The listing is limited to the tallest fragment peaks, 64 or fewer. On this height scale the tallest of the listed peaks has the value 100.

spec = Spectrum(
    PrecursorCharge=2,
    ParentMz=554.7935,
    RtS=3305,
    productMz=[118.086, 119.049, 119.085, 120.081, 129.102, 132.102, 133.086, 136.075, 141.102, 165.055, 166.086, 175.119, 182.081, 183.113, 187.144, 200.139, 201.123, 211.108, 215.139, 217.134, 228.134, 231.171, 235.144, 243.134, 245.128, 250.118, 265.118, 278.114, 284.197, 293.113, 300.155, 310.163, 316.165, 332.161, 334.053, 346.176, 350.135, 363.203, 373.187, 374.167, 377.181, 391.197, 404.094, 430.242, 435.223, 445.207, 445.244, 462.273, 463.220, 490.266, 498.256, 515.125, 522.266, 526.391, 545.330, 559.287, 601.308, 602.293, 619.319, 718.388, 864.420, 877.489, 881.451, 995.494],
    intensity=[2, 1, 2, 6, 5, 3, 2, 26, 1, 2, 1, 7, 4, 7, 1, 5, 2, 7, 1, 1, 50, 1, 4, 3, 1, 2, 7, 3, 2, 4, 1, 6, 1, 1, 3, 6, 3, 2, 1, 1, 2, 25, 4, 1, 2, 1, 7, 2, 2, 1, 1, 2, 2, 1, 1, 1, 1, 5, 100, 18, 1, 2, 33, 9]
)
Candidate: LNYVPFAER
How sure: secure, 99%
Molecular formula: C52H77N13O14
Calculated mass: 1107.5713 Da
Share of listed intensity explained: 77%
Bonds covered: 6 of 8
Residues the ladder does not order: F6-E8
Peak identities: 175.12 y1 | 522.27 y4 | 619.32 y5 | 310.16 y5++ | 718.39 y6 | 881.45 y7 | 995.49 y8 | 228.13 b2 | 391.20 b3 | 490.27 b4 | 601.31 y5-H2O | 602.29 y5-NH3 | 864.42 y7-NH3 | 211.11 b2-NH3 | 373.19 b3-H2O | 374.17 b3-NH3 | 200.14 a2 | 363.20 a3 | 462.27 a4 | 217.13 int(PF-CO) | 245.13 int(PF) | 250.12 int(NY-CO) | 278.11 int(NY) | 316.17 int(PFA) | 377.18 int(NYV) | 445.21 int(PFAE) | 120.08 Imm-F | 136.08 Imm-Y

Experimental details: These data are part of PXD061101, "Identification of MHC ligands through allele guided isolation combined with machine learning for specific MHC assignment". The analysed material came from Homo sapiens. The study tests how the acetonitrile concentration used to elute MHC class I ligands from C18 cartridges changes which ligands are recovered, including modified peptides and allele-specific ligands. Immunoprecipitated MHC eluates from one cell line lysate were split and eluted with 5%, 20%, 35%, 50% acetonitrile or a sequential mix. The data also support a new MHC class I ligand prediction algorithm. W6/32 immunoprecipitation of MHC class I from CHAPS lysates, TFA elution, split onto C18 Sep-Pak with 5/20/35/50% ACN or sequential elution, C18 desalting; nanoLC (EASY-nLC 1200, C18-AQ, 44 min) on Orbitrap Exploris 480 / Q Exactive, DDA. Experimental condition: strain: LP-1; material: cell line MHC class I immunopeptides; extract: 20% acetonitrile C18 elution. Undigested sample; no protease applied. Fragmentation = HCD.